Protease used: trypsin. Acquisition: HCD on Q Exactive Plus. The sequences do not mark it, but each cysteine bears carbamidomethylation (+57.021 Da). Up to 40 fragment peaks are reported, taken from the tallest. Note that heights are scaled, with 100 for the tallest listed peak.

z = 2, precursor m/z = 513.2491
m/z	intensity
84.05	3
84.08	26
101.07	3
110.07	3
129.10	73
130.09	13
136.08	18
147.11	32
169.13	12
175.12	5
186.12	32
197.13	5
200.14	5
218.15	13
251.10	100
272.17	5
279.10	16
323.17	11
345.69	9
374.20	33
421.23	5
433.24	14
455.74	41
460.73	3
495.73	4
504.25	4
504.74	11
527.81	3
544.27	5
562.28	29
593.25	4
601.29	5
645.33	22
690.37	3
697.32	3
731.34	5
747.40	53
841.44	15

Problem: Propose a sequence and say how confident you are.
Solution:
* DYGKESQAK (0.99)

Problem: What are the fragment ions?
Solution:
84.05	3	immonium E-H2O
84.08	26	immonium K-NH3
101.07	3	immonium Q
110.07	3	unassigned
129.10	73	y1-H2O+
130.09	13	y1-NH3+
136.08	18	immonium Y
147.11	32	y1+
169.13	12	unassigned
175.12	5	unassigned
186.12	32	internal-GK
197.13	5	unassigned
200.14	5	y2-H2O+
218.15	13	y2+
251.10	100	a2+
272.17	5	unassigned
279.10	16	b2+
323.17	11	unassigned
345.69	9	y6++
374.20	33	y7++
421.23	5	unassigned
433.24	14	y4+
455.74	41	y8++
460.73	3	unassigned
495.73	4	unassigned
504.25	4	prec-H2O++
504.74	11	prec-NH3++
527.81	3	unassigned
544.27	5	y5-H2O+
562.28	29	y5+
593.25	4	b5+
601.29	5	unassigned
645.33	22	unassigned
690.37	3	y6+
697.32	3	unassigned
731.34	5	unassigned
747.40	53	y7+
841.44	15	unassigned